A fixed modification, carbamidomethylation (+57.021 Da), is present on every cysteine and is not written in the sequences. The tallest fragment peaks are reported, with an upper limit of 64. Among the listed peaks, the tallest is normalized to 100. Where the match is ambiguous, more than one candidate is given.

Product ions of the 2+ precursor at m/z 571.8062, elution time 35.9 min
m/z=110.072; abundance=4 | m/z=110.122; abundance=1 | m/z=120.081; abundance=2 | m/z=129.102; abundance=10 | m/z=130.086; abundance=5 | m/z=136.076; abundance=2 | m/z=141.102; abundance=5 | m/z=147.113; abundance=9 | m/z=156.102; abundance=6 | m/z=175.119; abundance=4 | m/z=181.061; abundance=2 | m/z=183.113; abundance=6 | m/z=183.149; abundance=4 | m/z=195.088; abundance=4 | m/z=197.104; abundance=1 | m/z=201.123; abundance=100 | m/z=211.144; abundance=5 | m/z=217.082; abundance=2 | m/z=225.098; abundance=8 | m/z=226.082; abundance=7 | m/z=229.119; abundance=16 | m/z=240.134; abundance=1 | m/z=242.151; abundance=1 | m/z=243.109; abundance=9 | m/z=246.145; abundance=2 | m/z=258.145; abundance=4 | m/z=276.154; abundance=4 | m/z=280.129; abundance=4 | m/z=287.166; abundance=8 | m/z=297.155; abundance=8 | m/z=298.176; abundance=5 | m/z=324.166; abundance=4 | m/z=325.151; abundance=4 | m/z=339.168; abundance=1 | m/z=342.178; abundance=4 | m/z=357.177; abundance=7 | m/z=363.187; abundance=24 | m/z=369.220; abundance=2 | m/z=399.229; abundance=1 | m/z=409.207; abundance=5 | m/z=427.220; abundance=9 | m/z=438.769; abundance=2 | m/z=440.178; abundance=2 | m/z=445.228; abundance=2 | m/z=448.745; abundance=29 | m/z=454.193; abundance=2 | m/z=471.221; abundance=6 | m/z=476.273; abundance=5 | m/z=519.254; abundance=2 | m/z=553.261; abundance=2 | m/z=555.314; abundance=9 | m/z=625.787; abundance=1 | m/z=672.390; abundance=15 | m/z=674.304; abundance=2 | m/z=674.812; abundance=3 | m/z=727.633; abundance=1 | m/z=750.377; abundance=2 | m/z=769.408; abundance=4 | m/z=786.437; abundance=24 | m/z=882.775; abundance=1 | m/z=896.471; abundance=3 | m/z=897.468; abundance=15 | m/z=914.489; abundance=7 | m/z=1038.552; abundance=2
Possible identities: {"DIQNVPLSEK": "99%"}
Chemical formula: C49H83N13O18 | Source protein: Protein Mis18-beta (OIP5, O43482) | Residues: 186-195 | Stretches of unproven order: D1-I2
Ion assignments: y_1 (147.113), y_2 (276.154), y_3 (363.187), y_4 (476.273), y_5(2+) (287.166), y_6 (672.390), y_7 (786.437), y_8 (914.489), b_2 (229.119), b_3 (357.177), b_4 (471.221), y_1-H2O (129.102), y_1-NH3 (130.086), y_2-H2O (258.145), y_5-H2O (555.314), y_7-NH3 (769.408), y_8-NH3 (897.468), y_8-H2O(2+) (448.745), b_3-H2O (339.168), b_4-NH3 (454.193), b_5-NH3 (553.261), a_2 (201.123), internal PL-CO (183.149), internal PL (211.144), internal SE (217.082), internal IQ (242.151), internal QN (243.109), internal PLS (298.176), internal QNV (342.178), internal PLSE (427.220)

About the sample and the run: The sample analysed here came from Homo sapiens. How were the ions fragmented? By HCD.